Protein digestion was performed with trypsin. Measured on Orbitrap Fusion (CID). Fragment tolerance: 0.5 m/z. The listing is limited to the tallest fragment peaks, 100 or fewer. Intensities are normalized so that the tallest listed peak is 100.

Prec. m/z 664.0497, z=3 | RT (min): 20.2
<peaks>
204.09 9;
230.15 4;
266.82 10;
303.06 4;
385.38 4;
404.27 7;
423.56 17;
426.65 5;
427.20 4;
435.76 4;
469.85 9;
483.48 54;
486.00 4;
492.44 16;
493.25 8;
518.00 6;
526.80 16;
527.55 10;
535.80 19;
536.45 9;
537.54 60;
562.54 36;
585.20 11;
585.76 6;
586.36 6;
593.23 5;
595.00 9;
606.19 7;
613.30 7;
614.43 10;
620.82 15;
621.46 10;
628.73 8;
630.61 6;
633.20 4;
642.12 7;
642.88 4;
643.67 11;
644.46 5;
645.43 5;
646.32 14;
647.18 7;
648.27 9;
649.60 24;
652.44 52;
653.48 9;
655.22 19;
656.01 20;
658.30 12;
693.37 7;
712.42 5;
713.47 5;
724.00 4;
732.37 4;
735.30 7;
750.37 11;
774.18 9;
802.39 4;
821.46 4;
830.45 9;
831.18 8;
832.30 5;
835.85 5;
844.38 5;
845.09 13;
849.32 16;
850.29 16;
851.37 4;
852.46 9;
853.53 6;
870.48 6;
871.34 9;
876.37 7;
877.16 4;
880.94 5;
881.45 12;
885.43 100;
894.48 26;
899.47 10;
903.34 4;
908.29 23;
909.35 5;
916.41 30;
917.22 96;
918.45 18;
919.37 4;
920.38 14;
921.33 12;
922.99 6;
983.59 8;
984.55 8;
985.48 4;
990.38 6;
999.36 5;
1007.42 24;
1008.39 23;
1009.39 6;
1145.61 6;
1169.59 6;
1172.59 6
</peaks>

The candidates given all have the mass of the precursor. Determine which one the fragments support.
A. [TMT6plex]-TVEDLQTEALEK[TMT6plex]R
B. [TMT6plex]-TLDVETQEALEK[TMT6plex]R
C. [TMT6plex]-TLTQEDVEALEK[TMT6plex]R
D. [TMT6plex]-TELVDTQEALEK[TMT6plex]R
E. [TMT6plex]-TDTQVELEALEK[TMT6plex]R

The peptide is [TMT6plex]-TLTQEDVEALEK[TMT6plex]R (C). The b and y ion matches total 7 for A, 8 for B, 11 for C, 7 for D and 9 for E.

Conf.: probable
Fragment ions:
- 266.82: y(2) 2+
- 423.56: y(5) 2+
- 537.54: y(7) 2+
- 595.00: y(8) 2+
- 658.30: prec-H2O 3+
- 774.18: y(11) 2+
- 802.39: b(5)
- 830.45: y(12) 2+
- 899.47: b(6)-H2O or b(12)-H2O 2+
- 917.22: b(6)
- 1145.61: b(8)